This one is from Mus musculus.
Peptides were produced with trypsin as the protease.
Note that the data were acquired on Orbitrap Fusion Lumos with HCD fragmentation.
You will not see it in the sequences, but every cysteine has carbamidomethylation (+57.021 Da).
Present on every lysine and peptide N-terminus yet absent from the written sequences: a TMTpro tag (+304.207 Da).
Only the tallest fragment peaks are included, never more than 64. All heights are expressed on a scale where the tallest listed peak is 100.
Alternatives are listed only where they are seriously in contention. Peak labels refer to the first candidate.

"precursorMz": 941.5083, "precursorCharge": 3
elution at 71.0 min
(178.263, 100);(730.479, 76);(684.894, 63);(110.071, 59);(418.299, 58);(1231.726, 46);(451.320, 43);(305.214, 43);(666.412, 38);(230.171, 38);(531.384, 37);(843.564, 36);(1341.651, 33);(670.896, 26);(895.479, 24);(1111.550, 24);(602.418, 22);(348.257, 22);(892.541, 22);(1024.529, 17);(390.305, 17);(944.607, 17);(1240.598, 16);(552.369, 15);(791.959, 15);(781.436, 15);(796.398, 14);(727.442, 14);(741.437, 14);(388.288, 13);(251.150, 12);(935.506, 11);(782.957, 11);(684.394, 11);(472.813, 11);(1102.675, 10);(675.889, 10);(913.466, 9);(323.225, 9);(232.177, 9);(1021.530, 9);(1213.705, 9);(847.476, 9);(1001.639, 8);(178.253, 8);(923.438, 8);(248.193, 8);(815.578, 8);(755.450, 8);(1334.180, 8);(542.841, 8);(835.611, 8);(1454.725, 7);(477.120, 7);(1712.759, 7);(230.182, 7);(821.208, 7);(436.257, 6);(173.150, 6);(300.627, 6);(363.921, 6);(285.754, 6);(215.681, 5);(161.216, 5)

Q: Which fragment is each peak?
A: 451.320 is y1 +K; 552.369 is y2 +T; 666.412 is y3 +N; 781.436 is y4 +D; 895.479 is y5 +N; 1024.529 is y6 +E; 1111.550 is y7 +S; 1240.598 is y8 +E; 1341.651 is y9 +T; 1454.725 is y10 +L; 796.398 is y11++ +H; 418.299 is b1 +I; 531.384 is b2 +L; 602.418 is b3 +A; 730.479 is b4 +Q; 843.564 is b5 +I; 944.607 is b6 +T; 1001.639 is b7 +G; 1102.675 is b8 +T; 1231.726 is b9 +E; 684.894 is b10++ +H; 741.437 is b11++ +L; 791.959 is b12++ +T; 1021.530 is b16++; 1213.705 is b9-H2O; 675.889 is b10-H2O++; 782.957 is b12-H2O++; 847.476 is b13-H2O++; 390.305 is a1; 935.506 is precursor-H2O+++; 251.150 is int HL; 110.071 is immonium H; 305.214 is whole tag

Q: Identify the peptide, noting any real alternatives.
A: ILAQITGTEHLTESENDNTK
Confidence in the match: 99%

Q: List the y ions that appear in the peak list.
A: y1, y2, y3, y4, y5, y6, y7, y8, y9, y10 and y11.

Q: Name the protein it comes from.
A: PDZ and LIM domain protein 5 (Pdlim5, Q8CI51), residues 285 to 304.

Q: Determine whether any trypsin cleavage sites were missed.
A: No, none.

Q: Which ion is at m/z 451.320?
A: The ion y1 accounts for m/z 451.320: the last residue (K), charge 1+.